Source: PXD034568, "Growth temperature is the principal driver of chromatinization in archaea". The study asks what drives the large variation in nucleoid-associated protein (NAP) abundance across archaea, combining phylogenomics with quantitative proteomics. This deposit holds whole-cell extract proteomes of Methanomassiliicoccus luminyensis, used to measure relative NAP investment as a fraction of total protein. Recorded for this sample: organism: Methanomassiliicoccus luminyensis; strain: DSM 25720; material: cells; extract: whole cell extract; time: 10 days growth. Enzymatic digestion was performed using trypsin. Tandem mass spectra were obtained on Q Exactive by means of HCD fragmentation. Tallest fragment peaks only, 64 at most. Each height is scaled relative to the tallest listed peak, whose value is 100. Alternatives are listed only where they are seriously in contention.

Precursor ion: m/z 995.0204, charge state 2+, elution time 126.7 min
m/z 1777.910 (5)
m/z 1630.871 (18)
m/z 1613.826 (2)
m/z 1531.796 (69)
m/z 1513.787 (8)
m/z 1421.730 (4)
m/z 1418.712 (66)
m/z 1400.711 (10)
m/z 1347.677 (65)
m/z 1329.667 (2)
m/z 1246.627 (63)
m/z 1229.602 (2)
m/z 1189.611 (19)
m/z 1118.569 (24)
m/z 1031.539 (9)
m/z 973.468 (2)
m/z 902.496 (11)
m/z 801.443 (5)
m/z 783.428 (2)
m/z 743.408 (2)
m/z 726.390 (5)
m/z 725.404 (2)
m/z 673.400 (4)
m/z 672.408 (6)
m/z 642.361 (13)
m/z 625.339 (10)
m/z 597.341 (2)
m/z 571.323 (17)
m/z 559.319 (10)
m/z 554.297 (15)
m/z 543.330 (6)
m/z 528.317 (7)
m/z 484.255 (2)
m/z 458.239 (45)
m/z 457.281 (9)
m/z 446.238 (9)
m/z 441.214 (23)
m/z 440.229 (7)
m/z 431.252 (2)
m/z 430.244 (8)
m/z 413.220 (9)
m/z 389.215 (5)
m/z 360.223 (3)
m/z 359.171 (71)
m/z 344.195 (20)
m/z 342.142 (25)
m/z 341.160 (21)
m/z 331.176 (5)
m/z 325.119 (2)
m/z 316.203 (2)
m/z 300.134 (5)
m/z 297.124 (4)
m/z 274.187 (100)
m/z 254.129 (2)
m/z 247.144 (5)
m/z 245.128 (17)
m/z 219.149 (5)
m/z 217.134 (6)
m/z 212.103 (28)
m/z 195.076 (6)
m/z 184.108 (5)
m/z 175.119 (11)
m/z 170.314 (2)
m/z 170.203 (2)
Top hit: NPFVLATGASETEILGDVR
Conf.: very strong
Other possibilities: none found
Calculated mass: 1988.0215 Da
Error: +2.4 ppm
Bond coverage: 17 of 18
Measured neutral mass: 1988.026 Da
Order not shown by the fragments: N1-P2
Assignments: y1 at 175.119; a2 at 184.108; b2-NH3 at 195.076; b2 at 212.103; int PF-CO at 217.134; int FV-CO at 219.149; int PF at 245.128; int FV at 247.144; y2 at 274.187; a3 at 331.176; b3-H2O at 341.160; b3-NH3 at 342.142; int PFV at 344.195; b3 at 359.171; y3 at 389.215; a4 at 430.244; b4-H2O at 440.229; b4-NH3 at 441.214; y4 at 446.238; int PFVL at 457.281; b4 at 458.239; int PFVLA at 528.317; a5 at 543.330; b5-NH3 at 554.297; y5 at 559.319; b5 at 571.323; b6-NH3 at 625.339; b6 at 642.361; y6 at 672.408; b7-H2O at 725.404; b7 at 743.408; y7-H2O at 783.428; y7 at 801.443; y8 at 902.496; y9 at 1031.539; y10 at 1118.569; y11 at 1189.611; y12-NH3 at 1229.602; y12 at 1246.627; y13-H2O at 1329.667; y13 at 1347.677; y14-H2O at 1400.711; y14 at 1418.712; y15-H2O at 1513.787; y15 at 1531.796; y16-NH3 at 1613.826; y16 at 1630.871